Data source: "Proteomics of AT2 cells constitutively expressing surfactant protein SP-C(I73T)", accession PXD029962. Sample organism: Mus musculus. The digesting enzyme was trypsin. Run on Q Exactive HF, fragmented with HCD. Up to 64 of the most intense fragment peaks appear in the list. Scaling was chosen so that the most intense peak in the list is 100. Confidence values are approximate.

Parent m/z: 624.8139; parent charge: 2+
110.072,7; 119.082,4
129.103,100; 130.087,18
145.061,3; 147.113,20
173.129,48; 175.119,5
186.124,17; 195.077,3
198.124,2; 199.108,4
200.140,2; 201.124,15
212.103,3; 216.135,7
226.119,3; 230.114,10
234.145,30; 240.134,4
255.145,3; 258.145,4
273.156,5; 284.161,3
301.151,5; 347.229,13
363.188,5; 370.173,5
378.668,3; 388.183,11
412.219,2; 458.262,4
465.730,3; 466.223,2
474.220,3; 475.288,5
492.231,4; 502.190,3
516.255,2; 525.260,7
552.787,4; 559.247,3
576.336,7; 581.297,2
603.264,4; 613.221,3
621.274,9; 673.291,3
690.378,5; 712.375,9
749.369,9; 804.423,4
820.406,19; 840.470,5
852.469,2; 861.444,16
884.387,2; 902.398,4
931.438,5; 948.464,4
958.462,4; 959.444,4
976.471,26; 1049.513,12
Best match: SGKDGNNTQLSK
Confidence: almost certain, 99%
Alternative assignments: -
Modified residues: none
Formula: C49H85N17O21
Calculated monoisotopic mass: 1247.6106 Da
Share of listed intensity explained: 56%
Backbone bonds with an ion: 11 of 11
Protein match: Protein S100-A11 (S100a11, P50543)
Neutral mass: 1247.613 Da
Fragment matches: y1-H2O (129.103), y1-NH3 (130.087), b2 (145.061), y1 (147.113), y2-H2O (216.135), y2 (234.145), b3-H2O (255.145), b3 (273.156), internal-GKD (301.151), y3 (347.229), b4-H2O (370.173), b8-H2O^2 (378.668), b4 (388.183), y4-NH3 (458.262), y4 (475.288), y10^2 (552.787), b6 (559.247), y5 (576.336), y11^2 (581.297), b7 (673.291), y6 (690.378), y7 (804.423), y8 (861.444), b9-H2O (884.387), b9 (902.398), y9-H2O (958.462), y9-NH3 (959.444), y9 (976.471)